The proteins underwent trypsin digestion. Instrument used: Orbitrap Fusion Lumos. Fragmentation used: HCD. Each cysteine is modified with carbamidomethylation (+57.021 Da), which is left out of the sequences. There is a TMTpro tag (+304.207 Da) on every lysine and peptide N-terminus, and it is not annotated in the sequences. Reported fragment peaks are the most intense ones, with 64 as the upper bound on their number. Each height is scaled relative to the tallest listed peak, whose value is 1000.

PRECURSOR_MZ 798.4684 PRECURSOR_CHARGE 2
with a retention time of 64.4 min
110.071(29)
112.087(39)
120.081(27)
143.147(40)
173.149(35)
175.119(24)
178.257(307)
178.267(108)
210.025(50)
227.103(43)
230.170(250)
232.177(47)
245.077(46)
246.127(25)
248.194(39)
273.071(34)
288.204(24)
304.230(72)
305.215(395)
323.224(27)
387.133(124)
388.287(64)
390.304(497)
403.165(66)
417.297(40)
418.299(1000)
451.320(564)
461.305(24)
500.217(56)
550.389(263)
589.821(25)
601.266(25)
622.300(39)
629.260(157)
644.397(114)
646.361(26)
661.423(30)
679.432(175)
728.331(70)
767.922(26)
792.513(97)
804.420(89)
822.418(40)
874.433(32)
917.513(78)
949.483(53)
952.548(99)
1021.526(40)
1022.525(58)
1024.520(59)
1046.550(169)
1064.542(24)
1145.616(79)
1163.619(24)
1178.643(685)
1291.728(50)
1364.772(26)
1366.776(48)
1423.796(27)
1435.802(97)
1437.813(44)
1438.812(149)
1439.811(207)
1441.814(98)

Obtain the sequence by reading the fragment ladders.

Converting the precursor at m/z 798.4684 (2+) to neutral mass gives 1594.922 Da.

y ions in order from the C-terminus, measured from water plus a proton (19.018):
y1 451.320: +432.302 = K(+304.21)
y2 550.389: +99.069 = V
y3 679.432: +129.043 = E
y4 792.513: +113.081 = L/I
y5 952.548: +160.035 = C(+57.02)
y7 1178.643: +226.095 = a gap that fits E + P (order open)
Delta mass, final y ion to intact peptide (MH+): 417.29 = L/I with the terminal +304.21

b ladder from the N-terminus, baseline proton = 1.007:
b1 418.299: +417.292 = L/I with the terminal +304.21
b3 644.397: +226.098 = a gap that fits E + P (order open)
b4 804.420: +160.023 = C(+57.02)
b5 917.513: +113.093 = L/I
b6 1046.550: +129.037 = E
b7 1145.616: +99.066 = V
MH+ - H2O - last b ion: 432.30 = K(+304.21)

These steps get as far as L(226.098 Da)CLEVK, leaving the gaps open. L stands for leucine or isoleucine, which have the same mass.

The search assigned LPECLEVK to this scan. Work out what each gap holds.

226.098 Da is PE, whose residues add up to 226.095.
Peptide mass: 1594.925 Da (calculated).

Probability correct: 0.99
Fragment ions:
y1: 451.320
y2: 550.389
y3: 679.432
y4: 792.513
y5: 952.548
y7: 1178.643
y7²⁺: 589.821
b1: 418.299
b3: 644.397
b4: 804.420
b5: 917.513
b6: 1046.550
b7: 1145.616
y3-H2O: 661.423
a1: 390.304
int(PE): 227.103
int(PEC): 387.133
int(ECL): 403.165
int(PECL): 500.217
int(PECLE): 629.260
int(PECLEV): 728.331
tag ion: 305.215